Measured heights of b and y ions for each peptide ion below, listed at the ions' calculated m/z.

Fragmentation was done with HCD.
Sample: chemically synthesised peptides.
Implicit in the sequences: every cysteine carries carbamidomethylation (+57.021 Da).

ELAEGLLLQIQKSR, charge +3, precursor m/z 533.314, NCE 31
(1155.721;234) y10
(1098.699;38) y9
(985.615;1207) y8
(872.531;2922) y7
(759.447;3769) y6
(734.946;189) y13++
(678.404;5634) y12++
(642.885;3986) y11++
(631.389;2798) y5
(613.319;27) b6
(578.364;9999) y10++
(549.853;1344) y9++
(518.305;1976) y4
(493.311;4404) y8++
(436.769;2971) y7++
(390.246;1007) y3
(380.227;910) y6++
(316.198;188) y5++
(314.171;364) b3
(262.151;913) y2
(243.134;1504) b2
(195.627;25) y3++
(175.119;437) y1

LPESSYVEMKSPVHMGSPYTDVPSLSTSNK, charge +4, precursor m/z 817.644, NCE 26
(1408.695;117) y13
(1218.067;815) b22++
(1168.532;2060) b21++
(1164.561;109) b10
(1148.579;371) y11
(1111.019;98) b20++
(1060.495;259) b19++
(1052.504;555) y20++
(1052.162;161) y29+++
(1047.532;486) y10
(1036.466;165) b9
(1019.811;104) y28+++
(932.505;393) y9
(930.437;436) b17++
(905.425;364) b8
(858.410;123) b15++
(833.436;9999) y8
(812.380;638) b22+++
(792.890;194) b14++
(779.357;2993) b21+++
(776.383;239) b7
(741.015;277) b20+++
(736.384;1150) y7
(724.361;82) b13++
(707.332;300) b19+++
(704.851;303) y13++
(677.314;157) b6
(652.978;64) b18+++
(649.352;592) y6
(626.300;75) b11++
(620.627;166) b17+++
(591.616;57) b16+++
(582.784;48) b10++
(574.793;61) y11++
(536.267;826) y5
(528.929;48) b14+++
(514.251;76) b5
(466.756;420) y9++
(449.235;247) y4
(427.219;111) b4
(417.222;7070) y8++
(348.188;209) y3
(340.187;296) b3
(261.156;101) y2
(211.144;413) b2
(147.113;92) y1

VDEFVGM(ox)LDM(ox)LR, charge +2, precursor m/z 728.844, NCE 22
(1357.613;154) y11
(1282.569;252) b11
(1242.586;269) y10
(1169.485;145) b10
(1113.543;1129) y9
(1022.450;170) b9
(966.475;3440) y8
(907.423;420) b8
(867.406;9999) y7
(810.385;965) y6
(794.339;433) b7
(679.310;453) y11++
(663.349;1265) y5
(647.304;354) b6
(621.797;1379) y10++
(590.282;2590) b5
(557.275;1263) y9++
(550.265;1349) y4
(491.214;4121) b4
(483.741;398) y8++
(435.238;496) y3
(434.207;105) y7++
(344.145;2135) b3
(288.203;416) y2
(215.103;1110) b2
(175.119;505) y1

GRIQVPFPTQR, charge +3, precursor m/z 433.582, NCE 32
(798.462;462) b7
(745.399;2756) y6
(648.346;1238) y5
(554.341;4938) b5
(501.278;9999) y4
(455.272;3759) b4
(404.225;1061) y3
(373.203;203) y6++
(327.214;288) b3
(326.200;636) b6++
(303.178;305) y2
(277.674;304) b5++
(251.143;1249) y4++
(228.140;403) b4++
(214.130;128) b2
(175.119;922) y1

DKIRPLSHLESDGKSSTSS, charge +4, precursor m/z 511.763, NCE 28
(984.412;660) y10
(875.958;483) b16++
(855.369;3134) y9
(832.442;1180) b15++
(788.926;900) b14++
(768.337;1047) y8
(724.878;1847) b13++
(696.367;1415) b12++
(647.001;3174) b18+++
(638.854;922) b11++
(617.990;2514) b17+++
(600.974;4440) y17+++
(595.338;2246) b10++
(584.308;1289) b16+++
(555.297;1134) b15+++
(530.817;3625) b9++
(526.286;445) b14+++
(474.275;8280) b8++
(464.581;1001) b12+++
(426.238;1787) b11+++
(397.228;6415) b10+++
(354.214;649) b9+++
(316.519;452) b8+++
(257.161;330) b4++
(244.129;640) b2
(193.082;4025) y2
(106.050;9999) y1

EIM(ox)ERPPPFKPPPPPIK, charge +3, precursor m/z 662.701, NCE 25
(1241.635;3037) b10
(1117.677;98) y10
(1113.540;2087) b9
(1020.624;148) y9
(920.495;1463) b16++
(873.556;184) y8
(872.484;1139) y15++
(869.419;80) b7
(863.953;82) b15++
(815.427;101) b14++
(798.967;169) y14++
(772.366;207) b6
(766.900;153) b13++
(745.461;8354) y7
(734.445;251) y13++
(718.374;160) b12++
(675.313;1737) b5
(669.847;1489) b11++
(656.395;889) y12++
(648.408;2472) y6
(621.321;987) b10++
(607.868;123) y11++
(557.273;171) b9++
(551.355;1825) y5
(483.739;288) b8++
(454.302;353) y4
(437.281;912) y8++
(435.213;449) b7++
(390.169;221) b3
(386.687;276) b6++
(373.234;9999) y7++
(357.250;314) y3
(324.708;449) y6++
(276.181;73) y5++
(260.197;121) y2
(243.134;471) b2
(147.113;1129) y1